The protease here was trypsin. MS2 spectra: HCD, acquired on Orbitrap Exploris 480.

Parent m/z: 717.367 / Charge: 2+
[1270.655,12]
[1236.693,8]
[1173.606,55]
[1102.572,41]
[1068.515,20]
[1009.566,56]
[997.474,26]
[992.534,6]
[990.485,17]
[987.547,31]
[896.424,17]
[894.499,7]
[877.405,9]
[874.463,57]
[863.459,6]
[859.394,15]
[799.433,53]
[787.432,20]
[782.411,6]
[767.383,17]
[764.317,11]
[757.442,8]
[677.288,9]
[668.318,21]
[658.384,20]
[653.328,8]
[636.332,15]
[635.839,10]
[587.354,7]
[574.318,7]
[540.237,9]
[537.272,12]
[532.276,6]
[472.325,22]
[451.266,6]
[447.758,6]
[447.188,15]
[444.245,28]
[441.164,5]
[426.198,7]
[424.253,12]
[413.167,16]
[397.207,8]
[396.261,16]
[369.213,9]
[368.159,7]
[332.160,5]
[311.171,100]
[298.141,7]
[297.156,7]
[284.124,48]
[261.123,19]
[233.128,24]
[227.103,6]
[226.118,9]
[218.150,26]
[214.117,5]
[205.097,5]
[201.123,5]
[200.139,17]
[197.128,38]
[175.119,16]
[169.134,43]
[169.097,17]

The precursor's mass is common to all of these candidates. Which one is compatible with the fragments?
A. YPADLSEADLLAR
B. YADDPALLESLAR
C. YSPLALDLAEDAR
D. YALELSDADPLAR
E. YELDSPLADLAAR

Option: A; peptide: YPADLSEADLLAR.

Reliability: 99%
Fragment annotation: 175.119 [y1]; 472.325 [y4]; 587.354 [y5]; 658.384 [y6]; 787.432 [y7]; 874.463 [y8]; 987.547 [y9]; 1102.572 [y10]; 1173.606 [y11]; 1270.655 [y12]; 635.839 [y12^2]; 261.123 [b2]; 332.160 [b3]; 447.188 [b4]; 233.128 [a2]; 284.124 [int. PAD]; 397.207 [int. PADL]
Likely co-fragmented peptide: PVNLPLPQAENLK/2 at m/z 716.91, with 197.128 [b2]; 311.171 [b3]; 424.253 [b4]; 574.318 [y5]; 799.433 [y7]; 1009.566 [y9]; 1236.693 [y11]